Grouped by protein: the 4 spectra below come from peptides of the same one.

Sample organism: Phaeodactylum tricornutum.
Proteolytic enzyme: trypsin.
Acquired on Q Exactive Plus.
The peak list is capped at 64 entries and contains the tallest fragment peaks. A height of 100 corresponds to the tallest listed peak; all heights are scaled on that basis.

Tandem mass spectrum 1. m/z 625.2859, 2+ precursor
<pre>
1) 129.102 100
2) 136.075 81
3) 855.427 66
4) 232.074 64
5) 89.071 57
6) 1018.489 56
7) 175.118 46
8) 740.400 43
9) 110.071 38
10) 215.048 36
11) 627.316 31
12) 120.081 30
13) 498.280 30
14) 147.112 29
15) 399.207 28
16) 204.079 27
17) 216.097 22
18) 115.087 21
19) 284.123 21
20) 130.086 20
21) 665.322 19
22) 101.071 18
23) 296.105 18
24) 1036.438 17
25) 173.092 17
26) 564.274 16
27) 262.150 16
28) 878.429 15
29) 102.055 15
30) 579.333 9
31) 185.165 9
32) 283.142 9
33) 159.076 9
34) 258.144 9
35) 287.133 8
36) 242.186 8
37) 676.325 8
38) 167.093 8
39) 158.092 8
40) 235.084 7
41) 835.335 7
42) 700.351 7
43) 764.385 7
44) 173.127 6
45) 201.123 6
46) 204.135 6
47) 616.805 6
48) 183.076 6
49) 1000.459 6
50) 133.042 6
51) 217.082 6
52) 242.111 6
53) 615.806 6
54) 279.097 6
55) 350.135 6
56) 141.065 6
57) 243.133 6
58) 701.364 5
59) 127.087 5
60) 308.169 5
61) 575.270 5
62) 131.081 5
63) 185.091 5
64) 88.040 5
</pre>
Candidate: AC(cam)YDLEVHSR (99%)
Interpreted peaks: 136.075 -> Imm-Y, 855.427 -> y7+, 232.074 -> b2+, 1018.489 -> y8+, 175.118 -> y1+, 740.400 -> y6+, 110.071 -> Imm-H, 627.316 -> y5+, 498.280 -> y4+, 399.207 -> y3+, 204.079 -> a2+, 262.150 -> y2+, 102.055 -> Imm-E, 158.092 -> y1-NH3+, 133.042 -> Imm-C(cam), 279.097 -> internal YD, 243.133 -> internal LE, 88.040 -> Imm-D

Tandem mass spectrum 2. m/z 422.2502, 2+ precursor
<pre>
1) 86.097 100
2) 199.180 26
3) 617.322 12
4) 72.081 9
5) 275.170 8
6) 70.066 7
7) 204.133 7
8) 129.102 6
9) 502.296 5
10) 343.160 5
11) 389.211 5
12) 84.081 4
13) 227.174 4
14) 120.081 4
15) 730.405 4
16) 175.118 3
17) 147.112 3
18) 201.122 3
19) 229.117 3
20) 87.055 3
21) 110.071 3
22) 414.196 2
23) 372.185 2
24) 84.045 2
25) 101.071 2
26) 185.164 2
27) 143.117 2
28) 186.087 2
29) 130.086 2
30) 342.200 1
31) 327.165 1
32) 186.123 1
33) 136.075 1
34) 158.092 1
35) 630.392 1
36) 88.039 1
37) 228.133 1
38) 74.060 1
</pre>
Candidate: LLDLNAGK (99%)
Interpreted peaks: 86.097 -> Imm-L/I, 199.180 -> a2+, 617.322 -> y6+, 275.170 -> y3+, 204.133 -> y2+, 129.102 -> y1-H2O+, 502.296 -> y5+, 343.160 -> internal DLN, 389.211 -> y4+, 84.081 -> Imm-K-NH3, 227.174 -> b2+, 730.405 -> y7+, 147.112 -> y1+, 201.122 -> internal LD-CO, 229.117 -> internal LD, 87.055 -> Imm-N, 414.196 -> internal DLNA, 372.185 -> y4-NH3+, 186.087 -> internal NA, 130.086 -> y1-NH3+, 342.200 -> b3+, 186.123 -> y2-H2O+, 158.092 -> internal NA-CO, 88.039 -> Imm-D, 228.133 -> internal LN

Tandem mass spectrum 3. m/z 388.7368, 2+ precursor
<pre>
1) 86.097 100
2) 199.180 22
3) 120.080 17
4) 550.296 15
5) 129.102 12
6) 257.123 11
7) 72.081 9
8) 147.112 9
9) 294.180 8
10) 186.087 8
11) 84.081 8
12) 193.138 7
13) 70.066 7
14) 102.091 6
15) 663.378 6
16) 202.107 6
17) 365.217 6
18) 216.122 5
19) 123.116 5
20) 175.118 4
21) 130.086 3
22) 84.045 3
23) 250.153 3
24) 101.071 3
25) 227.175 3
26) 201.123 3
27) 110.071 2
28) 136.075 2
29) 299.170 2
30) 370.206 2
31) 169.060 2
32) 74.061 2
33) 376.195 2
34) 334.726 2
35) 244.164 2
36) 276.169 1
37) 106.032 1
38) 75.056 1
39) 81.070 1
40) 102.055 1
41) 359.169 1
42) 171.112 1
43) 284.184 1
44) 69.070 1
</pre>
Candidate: LLGQAFK (99%)
Interpreted peaks: 86.097 -> Imm-L/I, 199.180 -> a2+, 120.080 -> Imm-F, 550.296 -> y5+, 129.102 -> y1-H2O+, 257.123 -> internal GQA, 147.112 -> y1+, 294.180 -> y2+, 186.087 -> internal GQ, 84.081 -> Imm-K-NH3, 663.378 -> y6+, 365.217 -> y3+, 130.086 -> y1-NH3+, 84.045 -> Imm-Q-NH3, 101.071 -> Imm-Q, 227.175 -> b2+, 299.170 -> internal LGQ, 370.206 -> internal LGQA, 276.169 -> y2-H2O+, 171.112 -> internal LG

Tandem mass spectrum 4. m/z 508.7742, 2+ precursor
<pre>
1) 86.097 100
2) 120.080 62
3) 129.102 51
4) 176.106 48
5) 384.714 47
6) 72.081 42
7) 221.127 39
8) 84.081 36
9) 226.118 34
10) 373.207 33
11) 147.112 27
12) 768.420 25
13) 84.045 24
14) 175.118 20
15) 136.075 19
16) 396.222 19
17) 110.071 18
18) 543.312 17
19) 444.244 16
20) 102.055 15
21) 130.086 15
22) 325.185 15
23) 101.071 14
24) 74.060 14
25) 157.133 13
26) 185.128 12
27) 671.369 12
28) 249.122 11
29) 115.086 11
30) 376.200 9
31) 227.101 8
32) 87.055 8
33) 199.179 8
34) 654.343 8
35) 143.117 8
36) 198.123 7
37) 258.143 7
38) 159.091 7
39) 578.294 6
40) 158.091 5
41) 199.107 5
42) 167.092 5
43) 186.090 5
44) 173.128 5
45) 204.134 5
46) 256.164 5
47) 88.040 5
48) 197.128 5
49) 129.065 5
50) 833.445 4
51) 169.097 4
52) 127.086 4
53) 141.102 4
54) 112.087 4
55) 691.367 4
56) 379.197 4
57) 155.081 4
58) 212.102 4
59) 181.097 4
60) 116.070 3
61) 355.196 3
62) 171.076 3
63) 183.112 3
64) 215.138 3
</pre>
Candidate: FTPQVAPEK (99%)
Interpreted peaks: 120.080 -> Imm-F, 129.102 -> y1-H2O+, 384.714 -> y7++, 72.081 -> Imm-V, 221.127 -> a2+, 84.081 -> Imm-K-NH3, 373.207 -> y3+, 147.112 -> y1+, 768.420 -> y7+, 84.045 -> Imm-E-H2O, 396.222 -> internal PQVA, 543.312 -> y5+, 444.244 -> y4+, 102.055 -> Imm-E, 130.086 -> y1-NH3+, 325.185 -> internal PQV, 101.071 -> Imm-Q, 74.060 -> Imm-T, 671.369 -> y6+, 249.122 -> b2+, 376.200 -> y7-NH3++, 654.343 -> y6-NH3+, 258.143 -> y2-H2O+, 355.196 -> y3-H2O+

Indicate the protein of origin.
glycine--tRNA ligase (PTTT1_LOCUS54083, A0A8J9SY75).

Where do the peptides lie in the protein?
LLDLNAGK (153-160), ACYDLEVHSR (307-316), LLGQAFK (345-351), FTPQVAPEK (447-455).

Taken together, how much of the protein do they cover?
Sequence coverage: 34/596 residues, 6%.